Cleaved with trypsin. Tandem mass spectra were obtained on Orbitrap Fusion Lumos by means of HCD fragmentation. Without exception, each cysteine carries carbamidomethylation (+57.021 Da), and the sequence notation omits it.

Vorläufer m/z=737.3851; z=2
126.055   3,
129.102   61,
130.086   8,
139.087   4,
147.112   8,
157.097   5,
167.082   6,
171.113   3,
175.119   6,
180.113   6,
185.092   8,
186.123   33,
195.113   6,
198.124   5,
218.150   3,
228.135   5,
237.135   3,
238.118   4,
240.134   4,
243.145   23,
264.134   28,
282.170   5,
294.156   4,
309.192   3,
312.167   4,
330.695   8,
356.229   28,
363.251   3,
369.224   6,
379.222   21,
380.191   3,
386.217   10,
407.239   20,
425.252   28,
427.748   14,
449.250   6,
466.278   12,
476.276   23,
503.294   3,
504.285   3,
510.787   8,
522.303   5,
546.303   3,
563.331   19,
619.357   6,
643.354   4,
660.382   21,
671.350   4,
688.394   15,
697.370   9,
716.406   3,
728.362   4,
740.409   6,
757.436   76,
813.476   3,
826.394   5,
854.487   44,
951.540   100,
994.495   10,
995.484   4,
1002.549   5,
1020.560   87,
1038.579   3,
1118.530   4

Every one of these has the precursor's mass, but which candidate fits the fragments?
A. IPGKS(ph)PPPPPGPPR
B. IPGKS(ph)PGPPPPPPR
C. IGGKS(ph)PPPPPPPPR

Option C: IGGKS(ph)PPPPPPPPR. Matched b and y ions per candidate: 2 for A, 7 for B and 15 for C.

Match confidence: almost certain, 99%
What each peak is: {"y1": 175.119, "y3": 369.224, "y4": 466.278, "y5": 563.331, "y6": 660.382, "y7": 757.436, "y7²⁺": 379.222, "y8": 854.487, "y8²⁺": 427.748, "y9": 951.540, "y9²⁺": 476.276, "y10": 1118.530, "b2": 171.113, "b3": 228.135, "b4": 356.229, "y4-NH3": 449.250, "y5-NH3": 546.303, "y6-NH3": 643.354, "y7-NH3": 740.409, "y10-H3PO4": 1020.560, "y10-H3PO4²⁺": 510.787, "b5-H3PO4": 425.252, "b6-H3PO4": 522.303, "b7-H3PO4": 619.357, "b8-H3PO4": 716.406, "b9-H3PO4²⁺": 407.239, "b11-H3PO4²⁺": 504.285, "precursor-H3PO4²⁺": 688.394, "int GK": 186.123, "int PP": 195.113, "int GGK": 243.145}